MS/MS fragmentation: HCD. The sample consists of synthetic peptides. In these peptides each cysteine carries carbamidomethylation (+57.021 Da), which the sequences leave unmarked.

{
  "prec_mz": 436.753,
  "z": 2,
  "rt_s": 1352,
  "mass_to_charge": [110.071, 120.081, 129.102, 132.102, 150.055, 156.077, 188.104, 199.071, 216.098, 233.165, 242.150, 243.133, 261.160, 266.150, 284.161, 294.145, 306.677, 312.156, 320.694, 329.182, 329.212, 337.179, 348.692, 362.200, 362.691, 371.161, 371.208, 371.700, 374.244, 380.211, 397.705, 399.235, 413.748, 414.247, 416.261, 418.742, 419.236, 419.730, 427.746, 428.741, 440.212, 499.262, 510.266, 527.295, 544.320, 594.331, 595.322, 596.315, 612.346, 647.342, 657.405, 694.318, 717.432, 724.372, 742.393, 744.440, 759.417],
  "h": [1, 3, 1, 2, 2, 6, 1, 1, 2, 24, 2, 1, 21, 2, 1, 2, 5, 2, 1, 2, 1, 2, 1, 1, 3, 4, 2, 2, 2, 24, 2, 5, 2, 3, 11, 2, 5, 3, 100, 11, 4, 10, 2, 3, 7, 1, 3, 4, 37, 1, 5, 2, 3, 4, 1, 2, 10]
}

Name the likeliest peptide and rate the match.
IFLKTNH (very high, 99%)

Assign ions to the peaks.
y1 (156.077); y4 (499.262); y5 (612.346); y5^2+ (306.677); y6 (759.417); y6^2+ (380.211); b2 (261.160); b3 (374.244); b6 (717.432); y5-H2O (594.331); y5-NH3 (595.322); y6-NH3 (742.393); y6-H2O^2+ (371.208); y6-NH3^2+ (371.700); a2 (233.165); precursor-H2O^2+ (427.746); int(TN-CO) (188.104); int(TN) (216.098); imm. H (110.071); imm. F (120.081)